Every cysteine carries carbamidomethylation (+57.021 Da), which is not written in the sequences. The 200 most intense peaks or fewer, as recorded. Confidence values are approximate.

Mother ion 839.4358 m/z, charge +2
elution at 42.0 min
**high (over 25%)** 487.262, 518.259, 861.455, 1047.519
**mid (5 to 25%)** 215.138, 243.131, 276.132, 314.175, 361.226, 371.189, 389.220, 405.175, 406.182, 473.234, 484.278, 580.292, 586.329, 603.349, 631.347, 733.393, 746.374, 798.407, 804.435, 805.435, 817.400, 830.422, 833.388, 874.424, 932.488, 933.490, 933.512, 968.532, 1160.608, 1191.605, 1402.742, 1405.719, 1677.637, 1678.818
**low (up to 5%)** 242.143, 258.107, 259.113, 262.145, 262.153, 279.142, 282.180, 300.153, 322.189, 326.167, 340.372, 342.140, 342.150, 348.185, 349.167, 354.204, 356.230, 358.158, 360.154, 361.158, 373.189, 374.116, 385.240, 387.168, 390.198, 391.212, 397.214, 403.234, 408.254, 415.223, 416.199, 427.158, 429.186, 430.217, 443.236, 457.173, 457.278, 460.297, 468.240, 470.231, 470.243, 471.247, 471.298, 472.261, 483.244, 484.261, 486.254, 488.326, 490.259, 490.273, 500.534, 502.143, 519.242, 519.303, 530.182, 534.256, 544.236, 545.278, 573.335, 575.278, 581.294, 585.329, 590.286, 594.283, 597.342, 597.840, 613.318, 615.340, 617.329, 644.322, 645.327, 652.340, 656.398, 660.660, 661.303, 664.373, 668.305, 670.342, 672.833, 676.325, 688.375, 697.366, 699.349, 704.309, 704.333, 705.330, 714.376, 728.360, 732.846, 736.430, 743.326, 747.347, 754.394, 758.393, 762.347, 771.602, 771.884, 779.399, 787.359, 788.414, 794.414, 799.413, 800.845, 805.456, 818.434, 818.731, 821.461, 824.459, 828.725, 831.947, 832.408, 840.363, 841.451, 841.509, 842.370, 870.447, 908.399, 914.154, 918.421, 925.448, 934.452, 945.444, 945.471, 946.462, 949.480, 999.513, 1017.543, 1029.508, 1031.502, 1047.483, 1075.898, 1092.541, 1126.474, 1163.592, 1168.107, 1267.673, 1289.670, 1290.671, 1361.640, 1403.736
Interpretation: FGALEIDAGAFVPQSR, 0.99
PTMs: none | Monoisotopic mass: 1676.8522 Da | Error: +2.9 ppm | Intensity explained: 53% | Source protein: DNA (cytosine-5-)-methyltransferase (CCNA_03741, A0A0H3CFS9) | Location: 150-165 | Taxon: Caulobacter vibrioides | Precursor neutral mass: 1676.857 Da | Order taken from the database: F1-A3, P13-Q14, S15-R16
Labelled peaks: 262.153 = y2 | 276.132 = b3 | 300.153 = int(IDA) | 358.158 = int(EID) | 361.226 = a4 | 371.189 = int(GALE) | 373.189 = y3-NH3 | 389.220 = b4 | 470.231 = y4-NH3 | 471.247 = int(LEID) | 487.262 = y4 | 518.259 = b5 | 586.329 = y5 | 603.349 = a6 | 631.347 = b6 | 728.360 = b7-H2O | 733.393 = y6 | 746.374 = b7 | 804.435 = y7 | 805.435 = y7+i | 817.400 = b8 | 830.422 = parent-H2O²⁺ | 861.455 = y8 | 874.424 = b9 | 932.488 = y9 | 933.490 = y9+i | 945.471 = b10 | 1029.508 = y10-H2O | 1047.519 = y10 | 1092.541 = b11 | 1160.608 = y11 | 1191.605 = b12 | 1289.670 = y12 | 1290.671 = y12+i | 1402.742 = y13 | 1403.736 = y13+i

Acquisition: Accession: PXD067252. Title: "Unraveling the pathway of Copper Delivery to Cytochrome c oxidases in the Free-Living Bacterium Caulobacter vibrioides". The analysed material came from Caulobacter vibrioides NA1000. The sample: strain: NA1000; material: whole cells. Cleaved with trypsin. Spectra were acquired on timsTOF Pro.